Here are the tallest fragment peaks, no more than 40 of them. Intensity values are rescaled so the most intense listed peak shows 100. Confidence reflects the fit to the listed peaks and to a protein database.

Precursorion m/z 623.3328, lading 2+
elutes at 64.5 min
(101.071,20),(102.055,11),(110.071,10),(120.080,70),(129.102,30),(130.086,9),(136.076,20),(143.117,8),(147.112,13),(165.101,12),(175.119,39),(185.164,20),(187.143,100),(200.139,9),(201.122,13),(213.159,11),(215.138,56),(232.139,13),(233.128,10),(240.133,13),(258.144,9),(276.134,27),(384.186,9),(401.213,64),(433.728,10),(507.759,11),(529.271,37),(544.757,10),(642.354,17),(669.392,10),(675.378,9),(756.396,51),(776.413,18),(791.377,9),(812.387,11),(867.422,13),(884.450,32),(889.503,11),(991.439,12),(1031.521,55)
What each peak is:
175.119 → y1 +R
401.213 → y3 +PE
529.271 → y4 +Q
642.354 → y5 +I
756.396 → y6 +N
884.450 → y7 +Q
1031.521 → y8 +F
215.138 → b2 +TL
384.186 → y3-NH3
867.422 → y7-NH3
433.728 → y7-H2O^2
187.143 → a2
276.134 → internal FQ
101.071 → Imm-Q
102.055 → Imm-E
120.080 → Imm-F
Plausible peptides:
1. TLFQNIQPER	99%
Molecular formula: C55H88N16O17
Theoretical neutral mass: 1244.6513 Da
Precursor error: -0.2 ppm
Explained intensity: 67%
Source protein: Uncharacterized protein (AXG93_496s1340, A0A176VPL2)
Taxon: Marchantia polymorpha
Measured neutral mass: 1244.651 Da
Residues the ladder does not order: T1-L2, P8-E9

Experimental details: Sampled organism(s): Marchantia polymorpha. Conditions of this sample: run type: fraction series; material: thallus with rhizoids; pooled conditions: Tak-1, Tak-2, Mpfer-1, Mpmri-1; extract: strong cation exchange fractionation; fraction: SCX fraction 7. Proteins were digested with trypsin. Recorded with HCD fragmentation (instrument: Q Exactive Plus).